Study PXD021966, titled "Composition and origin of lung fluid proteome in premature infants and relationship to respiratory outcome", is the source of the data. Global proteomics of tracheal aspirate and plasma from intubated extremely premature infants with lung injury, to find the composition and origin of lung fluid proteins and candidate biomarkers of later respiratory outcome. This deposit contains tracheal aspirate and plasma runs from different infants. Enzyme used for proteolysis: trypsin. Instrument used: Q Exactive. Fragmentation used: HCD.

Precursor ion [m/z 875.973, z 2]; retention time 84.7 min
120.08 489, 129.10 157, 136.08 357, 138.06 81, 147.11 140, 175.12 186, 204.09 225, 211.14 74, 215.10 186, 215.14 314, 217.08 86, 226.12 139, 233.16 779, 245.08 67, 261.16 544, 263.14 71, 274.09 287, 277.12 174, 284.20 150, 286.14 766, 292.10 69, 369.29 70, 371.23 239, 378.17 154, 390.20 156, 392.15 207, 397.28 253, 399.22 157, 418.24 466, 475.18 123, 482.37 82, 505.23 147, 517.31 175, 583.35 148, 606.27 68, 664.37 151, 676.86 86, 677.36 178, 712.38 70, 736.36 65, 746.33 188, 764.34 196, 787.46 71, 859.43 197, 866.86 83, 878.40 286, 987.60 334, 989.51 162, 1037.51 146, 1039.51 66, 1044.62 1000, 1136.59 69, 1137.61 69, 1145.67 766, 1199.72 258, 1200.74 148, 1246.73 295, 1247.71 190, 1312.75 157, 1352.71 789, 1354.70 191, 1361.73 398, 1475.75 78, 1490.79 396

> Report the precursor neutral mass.
Multiplying (m/z − 1.00728) by 2 gives a neutral mass of 1749.931 Da.

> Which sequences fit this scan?
IFEDTTGLPLFVGSVR (99%)

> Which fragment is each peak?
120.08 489 [immonium F], 129.10 157 [none], 136.08 357 [none], 138.06 81 [none], 147.11 140 [none], 175.12 186 [y1], 204.09 225 [none], 211.14 74 [internal LP], 215.10 186 [none], 215.14 314 [none], 217.08 86 [internal DT], 226.12 139 [none], 233.16 779 [a2], 245.08 67 [internal ED], 261.16 544 [b2], 263.14 71 [none], 274.09 287 [none], 277.12 174 [internal FE], 284.20 150 [none], 286.14 766 [none], 292.10 69 [none], 369.29 70 [none], 371.23 239 [none], 378.17 154 [none], 390.20 156 [b3], 392.15 207 [internal FED], 397.28 253 [none], 399.22 157 [none], 418.24 466 [y4], 475.18 123 [none], 482.37 82 [none], 505.23 147 [b4], 517.31 175 [y5], 583.35 148 [none], 606.27 68 [b5], 664.37 151 [y6], 676.86 86 [none], 677.36 178 [none], 712.38 70 [none], 736.36 65 [a7], 746.33 188 [b7-H2O], 764.34 196 [b7], 787.46 71 [none], 859.43 197 [b8-H2O], 866.86 83 [none], 878.40 286 [none], 987.60 334 [y9], 989.51 162 [none], 1037.51 146 [none], 1039.51 66 [none], 1044.62 1000 [y10], 1136.59 69 [none], 1137.61 69 [none], 1145.67 766 [y11], 1199.72 258 [none], 1200.74 148 [none], 1246.73 295 [y12], 1247.71 190 [none], 1312.75 157 [none], 1352.71 789 [none], 1354.70 191 [none], 1361.73 398 [y13], 1475.75 78 [none], 1490.79 396 [y14]

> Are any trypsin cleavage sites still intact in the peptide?
Missed cleavages: none.

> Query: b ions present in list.
b2, b3, b4, b5 and b7.

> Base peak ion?
The signal at m/z 1044.62 is annotated y10: the last 10 residues (GLPLFVGSVR), charge 1+.